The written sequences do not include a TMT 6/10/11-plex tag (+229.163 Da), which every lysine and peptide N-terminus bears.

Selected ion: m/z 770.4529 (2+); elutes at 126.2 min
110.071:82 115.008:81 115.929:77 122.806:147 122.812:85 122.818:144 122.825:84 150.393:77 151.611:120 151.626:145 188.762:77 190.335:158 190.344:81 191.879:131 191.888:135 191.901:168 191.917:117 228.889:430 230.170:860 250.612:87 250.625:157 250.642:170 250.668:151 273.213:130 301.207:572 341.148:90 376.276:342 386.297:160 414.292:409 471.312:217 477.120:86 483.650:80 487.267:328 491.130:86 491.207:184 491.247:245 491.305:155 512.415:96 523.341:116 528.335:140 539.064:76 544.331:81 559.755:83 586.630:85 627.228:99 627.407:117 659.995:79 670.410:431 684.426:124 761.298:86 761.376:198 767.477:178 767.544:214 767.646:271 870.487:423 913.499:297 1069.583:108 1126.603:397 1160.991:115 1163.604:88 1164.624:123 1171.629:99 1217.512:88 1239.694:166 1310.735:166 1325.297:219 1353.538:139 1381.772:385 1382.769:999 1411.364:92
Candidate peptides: {"AIGGVGADFFK": 0.99}
Mods: only the fixed ones
Molecular formula: C67[13C]8H116N14[15N]2O18
Calculated mass: 1538.8863 Da
Error: +3.2 ppm
Matched intensity: 39%
Protein match: ATP synthase gamma chain (atpG, A0AAX0K471)
Protein positions: 136-146
Organism: Lacticaseibacillus rhamnosus
Precursor neutral mass: 1538.891 Da
Marked peaks: 376.28 [y_1], 523.34 [y_2], 670.41 [y_3], 913.50 [y_6], 1069.58 [y_8], 1126.60 [y_9], 1239.69 [y_10], 301.21 [b_1], 414.29 [b_2], 471.31 [b_3], 528.34 [b_4], 627.41 [b_5], 684.43 [b_6], 870.49 [b_8], 1164.62 [b_10], 273.21 [a_1], 386.30 [a_2], 230.17 [cleaved tag]

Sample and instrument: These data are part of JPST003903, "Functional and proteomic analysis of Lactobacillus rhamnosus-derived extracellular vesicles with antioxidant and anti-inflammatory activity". Sampled organism(s): Lacticaseibacillus rhamnosus. enzyme=trypsin. These are HCD spectra.